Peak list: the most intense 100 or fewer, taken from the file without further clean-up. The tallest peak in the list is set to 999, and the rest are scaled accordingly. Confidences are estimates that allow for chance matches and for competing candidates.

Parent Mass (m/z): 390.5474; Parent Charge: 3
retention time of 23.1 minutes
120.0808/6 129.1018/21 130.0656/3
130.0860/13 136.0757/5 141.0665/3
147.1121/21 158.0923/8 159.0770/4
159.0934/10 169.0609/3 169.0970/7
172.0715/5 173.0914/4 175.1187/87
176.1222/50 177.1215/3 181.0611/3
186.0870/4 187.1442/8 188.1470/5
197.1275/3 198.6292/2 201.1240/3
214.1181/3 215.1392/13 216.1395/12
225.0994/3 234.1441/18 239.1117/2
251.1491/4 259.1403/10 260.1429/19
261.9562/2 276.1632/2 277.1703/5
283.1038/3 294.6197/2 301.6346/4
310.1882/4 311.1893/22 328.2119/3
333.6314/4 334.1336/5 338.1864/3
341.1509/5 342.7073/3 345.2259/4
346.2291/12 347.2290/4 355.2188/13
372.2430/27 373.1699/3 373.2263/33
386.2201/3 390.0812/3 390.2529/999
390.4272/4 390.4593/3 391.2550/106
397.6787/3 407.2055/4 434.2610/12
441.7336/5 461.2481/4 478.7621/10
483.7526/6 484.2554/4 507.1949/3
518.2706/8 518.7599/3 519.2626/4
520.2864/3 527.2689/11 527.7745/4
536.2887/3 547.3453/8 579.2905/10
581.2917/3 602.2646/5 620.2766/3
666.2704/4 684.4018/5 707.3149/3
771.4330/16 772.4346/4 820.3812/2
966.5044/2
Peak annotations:
ion	m/z
y1 +K	147.1121
y2 +S	234.1441
y4 +SL	434.2610
y5 +I	547.3453
y6 +H	684.4018
y6++	342.7073
y7 +S	771.4330
y7++	386.2201
y9++ +GQ	478.7621
b2 +VN	214.1181
y1-H2O	129.1018
y1-NH3	130.0860
y8-NH3++	441.7336
y10-NH3++	527.2689
y10-NH3++ iso1	527.7745
y7 iso1	772.4346
Match: VNGQSHISLSK
Conf.: near certain
Mods: none
Molecular formula: C49H84N16O17
Monoisotopic mass: 1168.6200 Da
Cleavages seen: 7 of 10
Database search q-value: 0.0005
Precursor neutral mass: 1168.620 Da
Peptide ends: one end was not made by the enzyme
Stretches of unproven order: V1-N2, G3-Q4, S8-L9

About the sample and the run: The specimen is from Homo sapiens. Sample details: material: L-PRF conditioned medium; extract: conditioned medium, 3 kDa ultrafiltration. The sample was digested using trypsin. Acquired on LTQ Orbitrap Elite with HCD.